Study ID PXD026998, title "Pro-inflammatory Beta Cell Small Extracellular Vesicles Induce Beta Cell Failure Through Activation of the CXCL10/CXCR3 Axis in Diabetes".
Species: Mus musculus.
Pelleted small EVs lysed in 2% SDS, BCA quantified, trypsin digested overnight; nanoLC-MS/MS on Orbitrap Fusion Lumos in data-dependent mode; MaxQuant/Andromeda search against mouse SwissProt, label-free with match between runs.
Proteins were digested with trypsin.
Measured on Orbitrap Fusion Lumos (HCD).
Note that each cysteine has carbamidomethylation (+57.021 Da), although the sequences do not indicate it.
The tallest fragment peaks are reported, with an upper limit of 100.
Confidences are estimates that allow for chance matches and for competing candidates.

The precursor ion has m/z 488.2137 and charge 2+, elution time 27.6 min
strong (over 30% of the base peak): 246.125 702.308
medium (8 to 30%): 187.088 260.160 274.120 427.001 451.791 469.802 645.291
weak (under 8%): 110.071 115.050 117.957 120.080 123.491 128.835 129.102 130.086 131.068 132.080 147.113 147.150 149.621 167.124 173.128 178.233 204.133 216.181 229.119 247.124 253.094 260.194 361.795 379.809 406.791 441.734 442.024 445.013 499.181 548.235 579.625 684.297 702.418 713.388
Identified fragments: 702.308 = y7 | 246.125 = a2 | 274.120 = b2 | 645.291 = y6 | 129.102 = y1-H2O | 684.297 = y7-H2O | 204.133 = y2 | 548.235 = y5 | 147.113 = y1 | 499.181 = int PNDDG | 130.086 = y1-NH3
Proposed peptide: SWGPNDDGK (prob. 0.99)
Modified residues: none; Theoretical neutral mass: 974.4094 Da; Precursor error: +3.6 ppm; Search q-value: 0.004; Protein match: Neuroendocrine convertase 1 (Pcsk1, P63239); Position in protein: 267-275; Protein's organism: Mus musculus; Measured neutral mass: 974.413 Da; Specificity: one end was not made by the enzyme